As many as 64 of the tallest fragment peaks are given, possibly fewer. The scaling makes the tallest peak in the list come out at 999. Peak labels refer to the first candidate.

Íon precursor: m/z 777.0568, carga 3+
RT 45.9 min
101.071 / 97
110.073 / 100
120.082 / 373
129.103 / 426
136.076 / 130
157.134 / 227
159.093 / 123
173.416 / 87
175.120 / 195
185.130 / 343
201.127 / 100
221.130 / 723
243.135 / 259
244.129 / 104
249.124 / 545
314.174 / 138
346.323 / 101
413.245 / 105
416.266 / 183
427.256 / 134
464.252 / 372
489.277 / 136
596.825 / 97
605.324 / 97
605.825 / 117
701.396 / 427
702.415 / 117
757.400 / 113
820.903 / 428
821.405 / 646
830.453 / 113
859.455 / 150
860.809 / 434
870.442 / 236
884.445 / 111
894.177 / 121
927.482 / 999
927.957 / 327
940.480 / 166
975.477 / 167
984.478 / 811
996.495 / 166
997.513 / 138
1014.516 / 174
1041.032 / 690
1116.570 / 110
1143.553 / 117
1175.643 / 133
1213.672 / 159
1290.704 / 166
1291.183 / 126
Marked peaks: {"y1 +R": 175.120, "y3 +QL": 416.266, "y6 +GID": 701.396, "y7 +E": 830.453, "y8 +P": 927.482, "y8^2": 464.252, "y9 +S": 1014.516, "y15^2": 820.903, "y16^2 +V": 870.442, "y18^2 +NN": 984.478, "y19^2 +I": 1041.032, "b2 +TF": 249.124, "b9": 996.495, "b10 +F": 1143.553, "y5-NH3^2": 314.174, "y9-NH3": 997.513, "y18-H2O^2": 975.477, "a2": 221.130, "Imm-Q": 101.071, "Imm-F": 120.082, "y15^2+i": 821.405}
Call: TFINNVVEGFATSPEGIDQLR, carrying a sodium ion in place of a proton (+21.982 Da) at an undetermined site (confidence 0.90)
Neutral mass: 2328.149 Da

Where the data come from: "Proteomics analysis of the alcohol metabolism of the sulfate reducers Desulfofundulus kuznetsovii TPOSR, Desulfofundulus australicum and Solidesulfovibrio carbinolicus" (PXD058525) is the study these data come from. Sample conditions: material: cells; genotype: wild type; treatment: electron donor: methanol; dose: 20 mM; medium: sulfate basal medium with cobalt and vitamin B12; time: mid-exponential phase. Protease: trypsin. Fragmentation by HCD; spectra measured on Orbitrap Exploris 480.